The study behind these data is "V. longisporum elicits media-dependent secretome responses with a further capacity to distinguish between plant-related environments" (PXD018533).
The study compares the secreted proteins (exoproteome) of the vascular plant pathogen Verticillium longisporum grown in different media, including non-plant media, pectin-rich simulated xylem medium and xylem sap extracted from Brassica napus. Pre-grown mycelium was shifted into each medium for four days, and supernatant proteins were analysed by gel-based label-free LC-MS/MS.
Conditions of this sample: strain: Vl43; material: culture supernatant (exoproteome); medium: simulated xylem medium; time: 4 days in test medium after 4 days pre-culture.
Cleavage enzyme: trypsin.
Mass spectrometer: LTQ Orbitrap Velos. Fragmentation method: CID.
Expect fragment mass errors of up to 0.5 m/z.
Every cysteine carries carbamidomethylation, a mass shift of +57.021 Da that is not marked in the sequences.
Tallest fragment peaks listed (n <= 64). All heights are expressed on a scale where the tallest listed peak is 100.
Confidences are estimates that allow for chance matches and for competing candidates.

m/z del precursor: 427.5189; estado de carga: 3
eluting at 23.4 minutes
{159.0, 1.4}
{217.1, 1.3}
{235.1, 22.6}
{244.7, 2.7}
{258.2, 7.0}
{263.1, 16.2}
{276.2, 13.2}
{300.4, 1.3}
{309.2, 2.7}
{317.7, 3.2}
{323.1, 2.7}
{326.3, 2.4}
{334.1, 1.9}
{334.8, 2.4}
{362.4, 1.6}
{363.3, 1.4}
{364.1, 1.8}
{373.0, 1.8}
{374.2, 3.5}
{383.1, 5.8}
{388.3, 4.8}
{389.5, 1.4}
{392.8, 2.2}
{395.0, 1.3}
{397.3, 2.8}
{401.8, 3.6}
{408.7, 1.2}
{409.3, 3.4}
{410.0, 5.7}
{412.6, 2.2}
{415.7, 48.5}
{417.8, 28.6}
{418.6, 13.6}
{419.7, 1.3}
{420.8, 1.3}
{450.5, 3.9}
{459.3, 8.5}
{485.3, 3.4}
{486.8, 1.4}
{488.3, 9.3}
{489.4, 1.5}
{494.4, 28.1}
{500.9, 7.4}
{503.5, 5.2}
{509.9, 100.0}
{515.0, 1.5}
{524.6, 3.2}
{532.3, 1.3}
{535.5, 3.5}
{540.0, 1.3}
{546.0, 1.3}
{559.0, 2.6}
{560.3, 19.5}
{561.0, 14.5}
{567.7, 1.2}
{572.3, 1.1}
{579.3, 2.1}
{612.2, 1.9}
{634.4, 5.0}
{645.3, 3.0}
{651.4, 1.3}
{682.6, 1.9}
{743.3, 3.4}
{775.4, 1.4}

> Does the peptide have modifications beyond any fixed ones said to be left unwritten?
No modification to report.

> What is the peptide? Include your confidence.
DFTEHYPDEK (99%)

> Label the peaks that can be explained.
- 509.9: y8++
- 494.4: b8-H2O++
- 235.1: a2+
- 263.1: b2+
- 276.2: y2+
- 488.3: y4+
- 459.3: y7++
- 258.2: y2-H2O+
- 503.5: b8++
- 374.2: y3-NH3+
- 397.3: b6++
- 244.7: y4++
- 326.3: y5++
- 489.4: y4+ M+1

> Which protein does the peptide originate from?
Putative FAD-linked oxidoreductase like protein (HYQ45_003388, A0A8I2ZWV1), residues 251 to 260; number of other genes with the same peptide: 3.

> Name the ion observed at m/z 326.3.
mz=326.3; ion=y5++; description=the last 5 residues (YPDEK), charge 2+

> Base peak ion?
The peak at m/z 509.9 comes from y8++, that is, the last 8 residues (TEHYPDEK), charge 2+.

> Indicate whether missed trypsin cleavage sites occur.
Missed sites: 0.